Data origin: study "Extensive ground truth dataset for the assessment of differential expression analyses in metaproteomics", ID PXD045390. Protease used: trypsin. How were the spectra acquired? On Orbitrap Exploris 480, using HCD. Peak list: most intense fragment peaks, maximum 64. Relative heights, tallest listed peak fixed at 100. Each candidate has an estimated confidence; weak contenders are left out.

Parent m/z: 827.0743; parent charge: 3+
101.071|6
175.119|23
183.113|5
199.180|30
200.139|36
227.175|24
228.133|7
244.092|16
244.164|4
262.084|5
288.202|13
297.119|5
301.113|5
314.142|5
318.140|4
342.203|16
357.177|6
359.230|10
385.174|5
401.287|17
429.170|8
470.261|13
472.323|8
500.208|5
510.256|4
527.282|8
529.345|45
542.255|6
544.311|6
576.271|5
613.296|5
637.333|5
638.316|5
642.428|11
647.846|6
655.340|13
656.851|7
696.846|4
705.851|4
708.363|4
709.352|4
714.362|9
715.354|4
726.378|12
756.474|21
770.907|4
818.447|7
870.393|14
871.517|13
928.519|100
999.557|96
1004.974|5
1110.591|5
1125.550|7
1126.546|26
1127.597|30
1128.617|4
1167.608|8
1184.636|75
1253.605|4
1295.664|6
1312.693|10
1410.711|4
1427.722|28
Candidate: QVEIFTDGSC(cam)LGNPGPGGYGAILR isolated at M+1
Reliability: 80%
Fragment assignments: a1 = 101.071, y1 = 175.119, a2 = 200.139, b2 = 228.133, y2 = 288.202, b3 = 357.177, y3 = 401.287, b4 = 470.261, y4 = 472.323, y5 = 529.345, y20(2+) = 1004.974